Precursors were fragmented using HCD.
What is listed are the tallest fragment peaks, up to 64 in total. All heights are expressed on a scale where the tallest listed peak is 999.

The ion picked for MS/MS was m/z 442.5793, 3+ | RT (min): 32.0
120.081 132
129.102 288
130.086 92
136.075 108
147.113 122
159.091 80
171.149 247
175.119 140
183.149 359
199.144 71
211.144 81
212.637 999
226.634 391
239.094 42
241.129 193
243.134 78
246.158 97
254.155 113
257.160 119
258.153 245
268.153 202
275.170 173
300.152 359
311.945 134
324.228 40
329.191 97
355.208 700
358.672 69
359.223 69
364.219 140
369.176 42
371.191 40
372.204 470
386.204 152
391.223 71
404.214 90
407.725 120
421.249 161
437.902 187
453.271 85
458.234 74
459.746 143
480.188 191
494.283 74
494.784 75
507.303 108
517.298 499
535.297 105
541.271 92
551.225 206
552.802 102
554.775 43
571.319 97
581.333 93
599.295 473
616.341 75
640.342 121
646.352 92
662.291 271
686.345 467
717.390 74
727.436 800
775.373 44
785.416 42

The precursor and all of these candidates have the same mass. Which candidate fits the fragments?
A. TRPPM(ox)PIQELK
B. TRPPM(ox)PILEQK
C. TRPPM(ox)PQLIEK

Select B (TRPPM(ox)PILEQK). For the b and y ions, the match counts are 9 for A, 11 for B and 8 for C.

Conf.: 0.99
Peak assignments: 727.436 -> y6, 355.208 -> b3, 517.298 -> y4, 599.295 -> b5, 226.634 -> b4^2, 300.152 -> b5^2, 129.102 -> y1-H2O, 258.153 -> b2, 241.129 -> b2-NH3, 275.170 -> y2, 421.249 -> parent-CH4SO^3, 386.204 -> y3-H2O, 364.219 -> y6^2, 147.113 -> y1, 257.160 -> y2-H2O, 535.297 -> b5-CH4SO, 581.333 -> PILEQ internal, 130.086 -> y1-NH3, 404.214 -> y3, 453.271 -> PILE internal, 324.228 -> PIL internal, 371.191 -> LEQ internal